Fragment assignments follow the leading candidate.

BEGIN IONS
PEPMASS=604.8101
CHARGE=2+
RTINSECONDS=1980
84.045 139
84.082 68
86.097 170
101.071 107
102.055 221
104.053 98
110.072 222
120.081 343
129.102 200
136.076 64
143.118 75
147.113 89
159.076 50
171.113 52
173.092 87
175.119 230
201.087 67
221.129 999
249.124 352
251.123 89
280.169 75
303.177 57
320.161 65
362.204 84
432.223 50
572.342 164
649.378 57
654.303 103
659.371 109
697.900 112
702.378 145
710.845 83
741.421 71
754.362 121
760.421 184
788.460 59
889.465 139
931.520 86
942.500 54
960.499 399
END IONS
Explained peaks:
y1 +K	147.113
y4 +SGA	362.204
y6 +PL	572.342
y7 +S	659.371
y8 +T	760.421
y9 +E	889.465
y10 +A	960.499
b2 +TF	249.124
b3 +A	320.161
y1-H2O	129.102
a2	221.129
int. AE-CO	173.092
int. AE	201.087
immonium E-H2O	84.045
immonium K-NH3	84.082
immonium L/I	86.097
immonium E	102.055
immonium F	120.081
Hits:
1. TFAETSPLSGAK (99%)
Calculated monoisotopic mass: 1207.6085 Da; Error: -2.3 ppm; Matched intensity: 65%; Backbone bonds with an ion: 7 of 11; Protein match: non-specific serine/threonine protein kinase (FRAAL0753, Q0RSN5); Protein's organism: Frankia alni; Residues whose order the peaks leave open: T1-F2, P7-L8, S9-A11

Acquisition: The sample derives from Frankia alni ACN14a. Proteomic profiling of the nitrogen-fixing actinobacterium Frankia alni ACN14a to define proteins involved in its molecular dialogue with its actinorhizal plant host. Conditions of this sample: strain: ACN14a. Proteolysis: trypsin. For these measurements the instrument was Q Exactive.